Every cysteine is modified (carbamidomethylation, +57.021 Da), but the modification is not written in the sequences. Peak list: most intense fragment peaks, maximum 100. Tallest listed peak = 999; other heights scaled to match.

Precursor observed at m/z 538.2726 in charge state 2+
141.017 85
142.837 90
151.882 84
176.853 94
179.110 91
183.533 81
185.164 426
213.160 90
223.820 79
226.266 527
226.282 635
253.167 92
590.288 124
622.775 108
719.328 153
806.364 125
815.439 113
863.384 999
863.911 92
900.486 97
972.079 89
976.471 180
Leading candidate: VLGSEQEASR [high]
Modifications: none
Share of listed intensity explained: 47%
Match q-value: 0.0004
Species: Chlamydomonas reinhardtii
Observed mass: 1074.531 Da
Peak annotations: 590.288 [y5], 719.328 [y6 +E], 806.364 [y7 +S], 863.384 [y8 +G], 976.471 [y9 +L], 213.160 [b2 +VL], 185.164 [a2]

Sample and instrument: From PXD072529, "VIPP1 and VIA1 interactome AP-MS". Species listed for the study: Synechocystis sp. PCC 6803 and Chlamydomonas reinhardtii. Experimental condition: extract: co-immunoprecipitation eluate, in-gel trypsin digest. For digestion, trypsin was used. Fragmentation mode: HCD.